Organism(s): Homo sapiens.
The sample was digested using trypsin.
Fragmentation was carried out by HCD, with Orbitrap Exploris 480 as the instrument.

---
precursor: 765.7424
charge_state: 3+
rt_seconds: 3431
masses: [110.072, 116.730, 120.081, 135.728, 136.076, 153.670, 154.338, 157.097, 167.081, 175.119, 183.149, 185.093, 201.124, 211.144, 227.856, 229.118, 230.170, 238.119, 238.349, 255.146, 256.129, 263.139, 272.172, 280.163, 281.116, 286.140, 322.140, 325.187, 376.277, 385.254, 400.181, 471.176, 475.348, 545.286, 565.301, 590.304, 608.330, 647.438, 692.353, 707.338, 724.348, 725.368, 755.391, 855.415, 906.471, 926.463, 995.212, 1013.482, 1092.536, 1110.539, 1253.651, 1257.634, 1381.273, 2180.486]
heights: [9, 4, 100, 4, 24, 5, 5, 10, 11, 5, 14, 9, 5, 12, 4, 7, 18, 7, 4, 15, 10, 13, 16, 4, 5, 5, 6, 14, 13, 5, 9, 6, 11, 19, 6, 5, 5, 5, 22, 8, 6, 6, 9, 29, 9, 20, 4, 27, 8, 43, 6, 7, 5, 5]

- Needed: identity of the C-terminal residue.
  R, that is, arginine.

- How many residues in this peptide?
  Length: 18 residues.

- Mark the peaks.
  y1 = 175.119, y2 = 272.172, y3 = 385.254, y4 = 545.286, y5 = 692.353, y6 = 855.415, y7 = 926.463, y8 = 1013.482, y9 = 1110.539, y2-NH3 = 255.146, y9-H2O = 1092.536, internal-PS-CO = 157.097, internal-PS-H2O = 167.081, internal-PI-CO = 183.149, internal-PS = 185.093, internal-LS = 201.124, internal-PI = 211.144, internal-PSA-H2O = 238.119, internal-PSA = 256.129, internal-SAY = 322.140, internal-NPI = 325.187, imm F = 120.081, imm Y = 136.076, whole tag = 230.170

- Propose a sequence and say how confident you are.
  [+229.1629]-GNPINLSLFPSAYFC[+57.0215]LPR
ID confidence: 0.99

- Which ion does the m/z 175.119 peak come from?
  You are looking at y1 at m/z 175.119, which corresponds to the last residue (R), charge 1+.

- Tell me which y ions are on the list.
  y1, y2, y3, y4, y5, y6, y7, y8 and y9.

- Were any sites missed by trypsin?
  It has none.

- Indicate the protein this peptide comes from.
  Opticin (OPTC, Q9UBM4), residues 308 to 325.